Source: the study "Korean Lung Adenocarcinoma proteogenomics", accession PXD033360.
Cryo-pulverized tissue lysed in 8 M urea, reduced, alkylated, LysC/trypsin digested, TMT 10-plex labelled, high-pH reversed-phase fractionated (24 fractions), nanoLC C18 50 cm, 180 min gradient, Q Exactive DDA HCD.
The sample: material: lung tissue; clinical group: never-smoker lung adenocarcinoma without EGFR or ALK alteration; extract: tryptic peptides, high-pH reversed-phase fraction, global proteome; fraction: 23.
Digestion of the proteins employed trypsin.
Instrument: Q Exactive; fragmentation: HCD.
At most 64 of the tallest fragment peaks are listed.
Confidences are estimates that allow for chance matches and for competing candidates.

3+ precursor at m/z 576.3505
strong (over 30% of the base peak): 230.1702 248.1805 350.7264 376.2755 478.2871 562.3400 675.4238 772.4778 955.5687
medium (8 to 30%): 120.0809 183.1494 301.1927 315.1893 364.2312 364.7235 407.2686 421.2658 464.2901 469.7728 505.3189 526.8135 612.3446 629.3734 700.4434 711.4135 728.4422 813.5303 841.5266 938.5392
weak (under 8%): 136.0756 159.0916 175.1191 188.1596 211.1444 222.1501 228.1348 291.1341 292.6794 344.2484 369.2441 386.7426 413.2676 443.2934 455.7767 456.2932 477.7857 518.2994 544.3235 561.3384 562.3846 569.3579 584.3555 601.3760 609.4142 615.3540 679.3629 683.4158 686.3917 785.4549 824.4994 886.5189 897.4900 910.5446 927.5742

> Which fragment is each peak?
- 159.0916: imm. W
- 183.1494: int PL-CO
- 211.1444: int PL
- 222.1501: b2^2
- 228.1348: int IN
- 230.1702: whole tag
- 315.1893: b3^2
- 364.7235: b4^2
- 376.2755: y1
- 386.7426: y5^2
- 421.2658: b5^2
- 443.2934: b2
- 469.7728: b6-NH3^2
- 478.2871: b6^2
- 505.3189: y2
- 518.2994: b7-NH3^2
- 526.8135: b7^2
- 544.3235: y3-H2O
- 562.3400: y3
- 601.3760: a3
- 612.3446: b3-NH3
- 629.3734: b3
- 675.4238: y4
- 700.4434: a4
- 711.4135: b4-NH3
- 728.4422: b4
- 772.4778: y5
- 813.5303: a5
- 824.4994: b5-NH3
- 841.5266: b5
- 886.5189: y6
- 927.5742: a6
- 938.5392: b6-NH3
- 955.5687: b6

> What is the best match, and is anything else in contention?
- (tmt)-RGWVINPLGEK(tmt)	0.99

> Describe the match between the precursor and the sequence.
Computed m/z 576.3505, giving +0.1 ppm error.

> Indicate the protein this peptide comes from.
Anion exchange protein 2 (SLC4A2, P04920), residues 976 to 986.

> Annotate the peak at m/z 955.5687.
The identity of the m/z 955.5687 peak is b6: the first 6 residues (RGWVIN), charge 1+.

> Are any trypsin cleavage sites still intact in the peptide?
1 (after R1).